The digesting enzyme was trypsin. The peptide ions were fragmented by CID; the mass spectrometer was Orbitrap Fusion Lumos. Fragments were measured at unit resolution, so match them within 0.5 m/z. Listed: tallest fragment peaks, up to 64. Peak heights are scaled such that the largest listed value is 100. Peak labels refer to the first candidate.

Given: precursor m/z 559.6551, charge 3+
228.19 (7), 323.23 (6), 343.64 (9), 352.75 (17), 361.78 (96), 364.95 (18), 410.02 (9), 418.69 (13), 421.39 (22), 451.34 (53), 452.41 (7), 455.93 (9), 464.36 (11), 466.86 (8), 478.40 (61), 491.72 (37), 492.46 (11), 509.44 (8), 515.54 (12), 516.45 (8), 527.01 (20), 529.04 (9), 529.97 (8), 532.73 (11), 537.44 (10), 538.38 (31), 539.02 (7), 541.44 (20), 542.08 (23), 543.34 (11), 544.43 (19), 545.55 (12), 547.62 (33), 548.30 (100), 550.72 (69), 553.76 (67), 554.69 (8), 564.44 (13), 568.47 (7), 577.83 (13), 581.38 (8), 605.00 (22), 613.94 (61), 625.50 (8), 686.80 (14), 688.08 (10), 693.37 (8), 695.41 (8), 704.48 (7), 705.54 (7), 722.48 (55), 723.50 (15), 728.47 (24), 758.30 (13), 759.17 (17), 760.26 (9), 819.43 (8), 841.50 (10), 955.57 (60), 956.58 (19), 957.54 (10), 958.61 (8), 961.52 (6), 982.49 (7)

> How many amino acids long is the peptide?
The peptide is 9 residues long.

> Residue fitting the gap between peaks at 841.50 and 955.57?
That is a gap of 114.07, so it matches asparagine (N) (residue mass 114.04).

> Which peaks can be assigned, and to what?
* 361.78 = y4^2+
* 553.76 = precursor-H2O^3+
* 613.94 = b8^2+
* 478.40 = b5^2+
* 955.57 = b5
* 722.48 = y4
* 451.34 = y1
* 538.38 = y2
* 728.47 = b3
* 421.39 = b4^2+
* 605.00 = b8-H2O^2+
* 527.01 = b6^2+
* 956.58 = b5 isotope
* 352.75 = y4-H2O^2+
* 723.50 = y4 isotope
* 418.69 = y5^2+
* 841.50 = b4
* 625.50 = y3
* 581.38 = b2
* 452.41 = y1 isotope
* 705.54 = y4-NH3
* 704.48 = y4-H2O

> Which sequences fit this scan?
[TMTpro]-YIM[Oxidation]LNPSSK[TMTpro]
Confidence: firm, 99%

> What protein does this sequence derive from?
DNA topoisomerase 1 (Top1, P30189), residues 649 to 657; it is shared, with other genes numbering 1.

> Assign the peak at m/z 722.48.
m/z 722.48: y4, the last 4 residues (PSSK), charge 1+.

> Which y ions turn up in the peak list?
y1, y2, y3, y4 and y5.

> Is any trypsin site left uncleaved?
Zero missed sites.